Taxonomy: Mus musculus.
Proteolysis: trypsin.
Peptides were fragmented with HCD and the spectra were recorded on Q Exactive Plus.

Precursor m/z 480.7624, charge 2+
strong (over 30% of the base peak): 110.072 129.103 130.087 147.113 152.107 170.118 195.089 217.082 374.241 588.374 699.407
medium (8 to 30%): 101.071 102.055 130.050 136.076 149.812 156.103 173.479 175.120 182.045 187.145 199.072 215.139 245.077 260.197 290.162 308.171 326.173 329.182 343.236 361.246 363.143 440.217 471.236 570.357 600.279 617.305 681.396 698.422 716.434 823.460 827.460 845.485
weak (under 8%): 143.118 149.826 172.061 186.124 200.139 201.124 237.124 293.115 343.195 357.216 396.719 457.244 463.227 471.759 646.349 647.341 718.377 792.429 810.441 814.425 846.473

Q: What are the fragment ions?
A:
147.113: y1
361.246: y2
823.460: y6
195.089: b2
308.171: b3
471.236: b4
600.279: b5
129.103: y1-H2O
130.087: y1-NH3
343.236: y2-H2O
290.162: b3-H2O
471.759: precursor-H2O^2+
102.055: imm(E)
110.072: imm(H)
136.076: imm(Y)

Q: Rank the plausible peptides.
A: HGLYEK(+86.04)K
Certainty: fairly high